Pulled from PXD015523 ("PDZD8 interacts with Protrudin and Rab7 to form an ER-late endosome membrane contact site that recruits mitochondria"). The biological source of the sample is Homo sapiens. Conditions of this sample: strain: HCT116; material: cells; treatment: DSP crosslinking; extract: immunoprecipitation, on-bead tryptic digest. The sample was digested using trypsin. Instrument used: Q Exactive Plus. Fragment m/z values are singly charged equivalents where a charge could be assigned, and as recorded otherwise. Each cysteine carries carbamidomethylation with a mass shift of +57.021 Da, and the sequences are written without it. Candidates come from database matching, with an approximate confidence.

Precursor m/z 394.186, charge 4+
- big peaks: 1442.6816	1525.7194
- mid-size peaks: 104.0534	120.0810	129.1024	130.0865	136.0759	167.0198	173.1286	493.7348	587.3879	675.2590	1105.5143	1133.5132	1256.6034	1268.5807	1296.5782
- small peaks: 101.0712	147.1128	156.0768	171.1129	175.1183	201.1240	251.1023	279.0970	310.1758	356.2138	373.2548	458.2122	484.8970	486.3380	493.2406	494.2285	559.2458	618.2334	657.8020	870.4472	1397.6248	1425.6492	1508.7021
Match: MWRDDREQFYK (near certain, 99%)
Modified residues: none
Molecular formula: C70H100N20O20S
Monoisotopic mass: 1572.7143 Da
Matched intensity: 49%
Bonds covered: 7 of 10
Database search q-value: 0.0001
Organism: Homo sapiens
Residues the ladder does not order: R3-D4, R6-Q8
Assignments: imm Q at 101.0712 | imm M at 104.0534 | imm F at 120.0810 | y1-H2O at 129.1024 | y1-NH3 at 130.0865 | imm Y at 136.0759 | y1 at 147.1128 | y2 at 310.1758 | internal-WRD at 458.2122 | y7++ at 493.2406 | b8++ at 559.2458 | y6 at 870.4472 | y9 at 1256.6034 | y10-NH3 at 1425.6492 | y10 at 1442.6816